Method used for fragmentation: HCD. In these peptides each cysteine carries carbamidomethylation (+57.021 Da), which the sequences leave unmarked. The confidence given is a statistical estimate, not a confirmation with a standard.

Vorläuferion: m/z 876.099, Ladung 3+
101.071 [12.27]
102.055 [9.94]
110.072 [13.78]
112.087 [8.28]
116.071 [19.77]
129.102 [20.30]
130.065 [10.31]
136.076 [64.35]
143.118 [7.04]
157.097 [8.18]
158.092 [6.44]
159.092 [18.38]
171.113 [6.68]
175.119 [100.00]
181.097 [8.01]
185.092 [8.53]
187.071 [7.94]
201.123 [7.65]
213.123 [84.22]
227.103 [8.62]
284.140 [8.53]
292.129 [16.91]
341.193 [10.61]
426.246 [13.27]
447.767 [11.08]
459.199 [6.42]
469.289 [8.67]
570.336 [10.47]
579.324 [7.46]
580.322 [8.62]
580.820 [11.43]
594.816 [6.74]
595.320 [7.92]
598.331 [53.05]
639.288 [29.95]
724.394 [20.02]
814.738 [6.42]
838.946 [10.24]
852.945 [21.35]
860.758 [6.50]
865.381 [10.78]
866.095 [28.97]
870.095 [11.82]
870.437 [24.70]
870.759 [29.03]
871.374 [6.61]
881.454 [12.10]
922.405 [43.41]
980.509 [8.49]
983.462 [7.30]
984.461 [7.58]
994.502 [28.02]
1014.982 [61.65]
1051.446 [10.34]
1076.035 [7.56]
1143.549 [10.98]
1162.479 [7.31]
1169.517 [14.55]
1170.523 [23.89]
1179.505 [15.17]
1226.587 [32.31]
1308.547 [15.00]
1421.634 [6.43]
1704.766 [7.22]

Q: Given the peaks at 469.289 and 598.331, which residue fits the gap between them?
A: A residue mass of 129.043, that of glutamate (E), matches the observed gap of 129.042.

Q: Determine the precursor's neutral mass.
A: It is 2625.275 Da, since (m/z − 1.00728) × 3 gives that value.

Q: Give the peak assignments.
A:
  175.119 y1
  639.288 y4
  865.381 y6
  922.405 y7
  1051.446 y8
  1179.505 y9
  1308.547 y10
  1421.634 y11
  1704.766 y13
  1014.982 y16²⁺
  1143.549 y18²⁺
  814.738 y19³⁺
  185.092 b2
  341.193 b3
  469.289 b4
  598.331 b5
  426.246 b7²⁺
  724.394 b12²⁺
  852.945 b14²⁺
  881.454 b15²⁺
  994.502 b17²⁺
  1076.035 b18²⁺
  1226.587 b20²⁺
  158.092 y1-NH3
  459.199 y3-NH3
  1162.479 y9-NH3
  580.322 b5-H2O
  594.816 b10-NH3²⁺
  157.097 a2
  570.336 a5
  870.095 precursor-H2O³⁺
  187.071 internal EG
  227.103 internal EP
  284.140 internal PW
  101.071 imm(Q)
  102.055 imm(E)
  112.087 imm(R-NH3)
  136.076 imm(Y)
  159.092 imm(W)
  595.320 b10-NH3²⁺ M+1
  870.437 precursor-H2O³⁺ M+1

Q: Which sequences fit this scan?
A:
#1 SPRKEPRAPWIEQEGPEYWDR: 99%